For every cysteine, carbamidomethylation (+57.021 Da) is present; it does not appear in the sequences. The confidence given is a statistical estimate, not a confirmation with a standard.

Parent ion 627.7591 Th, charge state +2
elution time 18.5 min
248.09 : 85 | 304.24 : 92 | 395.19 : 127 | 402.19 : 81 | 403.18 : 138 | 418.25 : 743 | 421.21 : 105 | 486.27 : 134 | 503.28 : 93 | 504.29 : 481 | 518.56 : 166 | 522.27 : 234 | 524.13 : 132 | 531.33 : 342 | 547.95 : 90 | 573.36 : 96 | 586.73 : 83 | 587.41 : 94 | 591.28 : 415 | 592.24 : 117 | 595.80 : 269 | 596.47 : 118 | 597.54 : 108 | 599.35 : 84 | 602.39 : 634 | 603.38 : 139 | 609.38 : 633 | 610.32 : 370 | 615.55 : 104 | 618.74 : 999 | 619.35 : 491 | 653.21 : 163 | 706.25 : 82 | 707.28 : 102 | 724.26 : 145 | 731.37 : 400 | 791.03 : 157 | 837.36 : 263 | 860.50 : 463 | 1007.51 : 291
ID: CSM(+15.99)EEAINER - 99%
Modified residues: oxidation on M3
Formula: C47H79N15O21S2
Calculated mass: 1253.5016 Da
Protein: Resistin (RETN, Q9HD89)
Taxon: Homo sapiens
Peak assignments:
248.09 : 85 b_2 | 304.24 : 92 y_2 | 395.19 : 127 b_3 | 402.19 : 81 none | 403.18 : 138 none | 418.25 : 743 y_3 | 421.21 : 105 none | 486.27 : 134 none | 503.28 : 93 none | 504.29 : 481 y_8(2+) | 518.56 : 166 none | 522.27 : 234 none | 524.13 : 132 b_4 | 531.33 : 342 y_4 | 547.95 : 90 y_9(2+) | 573.36 : 96 none | 586.73 : 83 none | 587.41 : 94 none | 591.28 : 415 none | 592.24 : 117 none | 595.80 : 269 none | 596.47 : 118 none | 597.54 : 108 none | 599.35 : 84 none | 602.39 : 634 y_5 | 603.38 : 139 y_5 M+1 | 609.38 : 633 none | 610.32 : 370 none | 615.55 : 104 none | 618.74 : 999 p-18(2+) | 619.35 : 491 none | 653.21 : 163 b_5 | 706.25 : 82 b_6-18 | 707.28 : 102 none | 724.26 : 145 b_6 | 731.37 : 400 y_6 | 791.03 : 157 none | 837.36 : 263 b_7 | 860.50 : 463 y_7 | 1007.51 : 291 y_8

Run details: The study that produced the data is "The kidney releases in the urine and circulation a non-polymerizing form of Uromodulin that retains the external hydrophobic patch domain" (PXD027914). Origin (species): Homo sapiens. Experimental condition: method: Orbitrap Fusion Lumos, trypsin digest, CID. Digestion of the proteins employed trypsin. Method used for fragmentation: CID. The fragment scans are low resolution (about ±0.5 m/z).